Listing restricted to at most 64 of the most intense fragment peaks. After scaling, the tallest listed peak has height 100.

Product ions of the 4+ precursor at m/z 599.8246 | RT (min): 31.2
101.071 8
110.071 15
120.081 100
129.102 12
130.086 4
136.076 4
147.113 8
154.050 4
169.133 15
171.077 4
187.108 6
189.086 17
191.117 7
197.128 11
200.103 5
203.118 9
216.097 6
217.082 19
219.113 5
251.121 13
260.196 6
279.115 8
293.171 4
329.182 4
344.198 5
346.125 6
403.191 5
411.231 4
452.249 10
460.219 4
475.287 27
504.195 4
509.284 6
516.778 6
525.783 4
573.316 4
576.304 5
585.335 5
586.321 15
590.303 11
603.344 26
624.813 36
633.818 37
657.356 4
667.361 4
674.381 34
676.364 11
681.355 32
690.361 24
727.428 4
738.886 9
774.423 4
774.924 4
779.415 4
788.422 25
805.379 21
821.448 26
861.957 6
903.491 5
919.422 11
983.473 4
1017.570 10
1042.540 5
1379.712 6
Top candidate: SEESAVKPTLHSIPVFAQSQLK (confidence 0.99)
Formula: C107H174N28O34 | Precursor mass error: -2.3 ppm | Backbone bonds with an ion: 14 of 21 | Measured neutral mass: 2395.269 Da
Fragment assignments:
147.113 → y(1)+
260.196 → y(2)+
475.287 → y(4)+
603.344 → y(5)+
674.381 → y(6)+
821.448 → y(7)+
411.231 → y(7)++
1017.570 → y(9)+
509.284 → y(9)++
452.249 → y(12)+++
217.082 → b(2)+
346.125 → b(3)+
504.195 → b(5)+
1042.540 → b(10)+
590.303 → b(11)++
633.818 → b(12)++
1379.712 → b(13)+
690.361 → b(13)++
738.886 → b(14)++
788.422 → b(15)++
861.957 → b(16)++
129.102 → y(1)-H2O+
130.086 → y(1)-NH3+
585.335 → y(5)-H2O+
586.321 → y(5)-NH3+
293.171 → y(5)-H2O++
657.356 → y(6)-NH3+
329.182 → y(6)-NH3++
903.491 → y(8)-NH3+
624.813 → b(12)-H2O++
681.355 → b(13)-H2O++
779.415 → b(15)-H2O++
189.086 → a(2)+
169.133 → int. PV-CO
191.117 → int. FA-CO
197.128 → int. PV
200.103 → int. AQ
216.097 → int. QS
219.113 → int. FA
344.198 → int. PVF
101.071 → Imm-Q
110.071 → Imm-H
120.081 → Imm-F

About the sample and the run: The sample comes from Toxoplasma gondii RH. Recorded for this sample: strain: RH Δku80 TATi; material: tachyzoites; treatment: biotin; dose: 150 µM; time: 24 h; medium: ED1 medium in human foreskin fibroblasts; extract: streptavidin pulldown. Protease: trypsin. What were the spectra measured on? Q Exactive.